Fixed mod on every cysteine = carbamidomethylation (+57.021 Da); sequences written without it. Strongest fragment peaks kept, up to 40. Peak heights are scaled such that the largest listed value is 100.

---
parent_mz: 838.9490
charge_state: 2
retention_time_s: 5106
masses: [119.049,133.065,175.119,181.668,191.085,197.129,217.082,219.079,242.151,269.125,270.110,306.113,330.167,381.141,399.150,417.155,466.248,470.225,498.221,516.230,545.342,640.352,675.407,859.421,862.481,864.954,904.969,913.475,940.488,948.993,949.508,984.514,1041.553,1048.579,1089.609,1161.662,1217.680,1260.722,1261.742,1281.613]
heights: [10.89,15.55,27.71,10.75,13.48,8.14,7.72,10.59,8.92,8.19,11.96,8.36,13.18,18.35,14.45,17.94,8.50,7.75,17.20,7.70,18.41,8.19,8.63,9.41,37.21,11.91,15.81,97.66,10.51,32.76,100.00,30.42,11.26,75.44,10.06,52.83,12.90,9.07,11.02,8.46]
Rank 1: EGTEVIVSPVTVYGAR 90%
Calculated mass: 1675.8781 Da
Intensity explained: 49%
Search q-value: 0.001
Source protein: Conserved ATPase (Rv0435c, P96281)
Residues: 84-99
Measured neutral mass: 1675.883 Da
Annotation:
m/z 949.508: y9+
m/z 1048.579: y10+
m/z 1161.662: y11+
m/z 862.481: y8+
m/z 175.119: y1+
m/z 417.155: b4+
m/z 498.221: b5-H2O+
m/z 399.150: b4-H2O+
m/z 330.167: internal TEV
m/z 270.110: b3-H2O+
m/z 1260.722: y12+
m/z 466.248: y4+
m/z 197.129: internal PV
m/z 516.230: b5+

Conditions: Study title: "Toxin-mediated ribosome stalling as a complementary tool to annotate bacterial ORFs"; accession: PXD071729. This sample is of Mycobacterium tuberculosis H37Rv origin. Protease: trypsin. MS/MS acquired on Orbitrap Eclipse.